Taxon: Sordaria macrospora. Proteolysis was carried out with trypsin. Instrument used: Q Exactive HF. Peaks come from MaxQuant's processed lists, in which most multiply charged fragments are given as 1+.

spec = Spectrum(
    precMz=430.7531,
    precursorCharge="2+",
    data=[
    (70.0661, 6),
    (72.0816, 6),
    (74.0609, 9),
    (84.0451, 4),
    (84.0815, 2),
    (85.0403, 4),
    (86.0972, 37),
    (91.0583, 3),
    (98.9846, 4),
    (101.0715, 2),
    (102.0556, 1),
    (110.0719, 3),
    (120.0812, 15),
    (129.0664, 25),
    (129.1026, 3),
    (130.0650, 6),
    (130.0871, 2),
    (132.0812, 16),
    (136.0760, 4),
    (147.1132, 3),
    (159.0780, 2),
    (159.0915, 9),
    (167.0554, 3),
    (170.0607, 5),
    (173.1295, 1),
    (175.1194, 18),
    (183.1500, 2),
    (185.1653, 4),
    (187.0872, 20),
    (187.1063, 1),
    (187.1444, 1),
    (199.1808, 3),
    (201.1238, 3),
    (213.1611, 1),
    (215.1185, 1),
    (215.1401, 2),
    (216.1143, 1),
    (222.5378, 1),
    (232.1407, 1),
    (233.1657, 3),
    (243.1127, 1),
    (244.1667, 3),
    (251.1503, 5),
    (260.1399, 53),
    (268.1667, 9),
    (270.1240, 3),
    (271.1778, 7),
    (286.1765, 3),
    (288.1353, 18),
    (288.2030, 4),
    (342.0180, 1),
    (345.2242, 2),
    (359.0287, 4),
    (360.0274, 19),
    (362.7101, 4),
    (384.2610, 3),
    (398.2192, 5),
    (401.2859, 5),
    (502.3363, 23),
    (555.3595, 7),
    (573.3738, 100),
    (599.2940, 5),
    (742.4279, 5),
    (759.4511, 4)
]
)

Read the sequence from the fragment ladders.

From precursor m/z 430.7531 and charge 2+, the neutral mass comes to 859.492 Da.

y ladder, starting at 19.018 for water plus a proton, read from the C-terminus:
y1 175.1194: +156.1016 = R
y2 288.2030: +113.0836 = L/I
y3 401.2859: +113.0829 = L/I
y4 502.3363: +101.0504 = T
y5 573.3738: +71.0375 = A
y6 759.4511: +186.0773 = W
Last y ion to whole peptide (MH+): 101.05 = T

The match is the peptide TWATLIR. Its calculated mass is 859.492 Da. The mass differences alone cannot distinguish L from I.

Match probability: 0.99
Marked peaks: y1 = 175.1194, y2 = 288.2030, y3 = 401.2859, y4 = 502.3363, y5 = 573.3738, y6 = 759.4511, b2 = 288.1353, y2-NH3 = 271.1778, y3-NH3 = 384.2610, y5-H2O = 555.3595, y6-NH3 = 742.4279, b2-H2O = 270.1240, a1 = 74.0609, a2 = 260.1399, int. TL-CO = 187.1444, int. TL = 215.1401, int. ATL-H2O = 268.1667, int. ATL = 286.1765, L/I immonium = 86.0972, W immonium = 159.0915